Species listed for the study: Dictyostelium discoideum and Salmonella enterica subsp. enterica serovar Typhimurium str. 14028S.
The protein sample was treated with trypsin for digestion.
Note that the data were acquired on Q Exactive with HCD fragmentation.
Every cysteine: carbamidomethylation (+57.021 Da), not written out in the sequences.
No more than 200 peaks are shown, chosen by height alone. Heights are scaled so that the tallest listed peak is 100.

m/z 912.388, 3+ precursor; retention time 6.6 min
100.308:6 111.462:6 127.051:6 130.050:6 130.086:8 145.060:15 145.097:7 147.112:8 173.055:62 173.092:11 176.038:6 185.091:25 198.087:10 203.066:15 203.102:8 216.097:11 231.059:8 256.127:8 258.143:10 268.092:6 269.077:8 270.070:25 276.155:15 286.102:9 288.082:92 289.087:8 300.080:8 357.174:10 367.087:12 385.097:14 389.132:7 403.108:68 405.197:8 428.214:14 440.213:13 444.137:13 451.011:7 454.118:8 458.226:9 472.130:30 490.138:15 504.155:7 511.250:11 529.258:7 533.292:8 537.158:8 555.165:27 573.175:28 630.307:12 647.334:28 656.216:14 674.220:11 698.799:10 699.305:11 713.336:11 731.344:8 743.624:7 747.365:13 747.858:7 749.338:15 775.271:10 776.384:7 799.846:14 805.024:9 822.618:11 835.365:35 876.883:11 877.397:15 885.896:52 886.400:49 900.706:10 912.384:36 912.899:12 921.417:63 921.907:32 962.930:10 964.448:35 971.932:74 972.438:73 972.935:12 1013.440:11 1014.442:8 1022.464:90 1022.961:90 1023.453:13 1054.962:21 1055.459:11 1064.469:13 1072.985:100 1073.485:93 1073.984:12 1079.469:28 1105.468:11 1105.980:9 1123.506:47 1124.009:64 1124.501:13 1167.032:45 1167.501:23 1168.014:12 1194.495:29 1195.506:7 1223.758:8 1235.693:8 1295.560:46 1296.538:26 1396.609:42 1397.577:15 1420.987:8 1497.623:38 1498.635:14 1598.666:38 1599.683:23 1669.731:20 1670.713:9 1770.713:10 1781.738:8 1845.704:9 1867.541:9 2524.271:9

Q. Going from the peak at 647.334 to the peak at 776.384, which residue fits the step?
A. Here the gap is 129.050, a match for glutamate (E) with its residue mass of 129.043.

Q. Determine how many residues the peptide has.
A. 26 residues in total.

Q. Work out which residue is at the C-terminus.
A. Lysine, written K.

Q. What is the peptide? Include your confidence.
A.
- DGDDSTTTTATATTTTDDSTENKEEK [99%]

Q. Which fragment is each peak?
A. y1-NH3 at 130.09 | a2 at 145.06 | internal TA-CO at 145.10 | y1 at 147.11 | b2 at 173.06 | internal TA at 173.09 | internal DS at 203.07 | y3++ at 203.10 | internal DD at 231.06 | y2-H2O at 258.14 | b3-H2O at 270.07 | y2 at 276.16 | b3 at 288.08 | b3 iso1 at 289.09 | b4-H2O at 385.10 | b4 at 403.11 | y3 at 405.20 | b5-H2O at 472.13 | b5 at 490.14 | y4 at 533.29 | b6-H2O at 573.18 | y5-NH3 at 630.31 | y5 at 647.33 | b7-H2O at 674.22 | y12++ at 698.80 | y12++ iso1 at 699.31 | y13++ at 749.34 | b8-H2O at 775.27 | y6 at 776.38 | y14++ at 799.85 | y15++ at 835.37 | y16-H2O++ at 876.88 | y16-NH3++ at 877.40 | y16++ at 885.90 | y16++ iso1 at 886.40 | p+++ at 912.38 | y17++ at 921.42 | y18-H2O++ at 962.93 | y8 at 964.45 | y18++ at 971.93 | y18++ iso1 at 972.44 | y18++ iso2 at 972.94 | y19-H2O++ at 1013.44 | y19++ at 1022.46 | y19++ iso1 at 1022.96 | y20-NH3++ at 1064.47 | y20++ at 1072.99 | y20++ iso1 at 1073.49 | y20++ iso2 at 1073.98 | y9 at 1079.47 | y21++ at 1123.51 | y21++ iso1 at 1124.01 | y22++ at 1167.03 | y10 at 1194.50 | y10 iso1 at 1195.51 | y11 at 1295.56 | y12 at 1396.61 | y13 at 1497.62 | y13 iso1 at 1498.64 | y14 at 1598.67 | y15 at 1669.73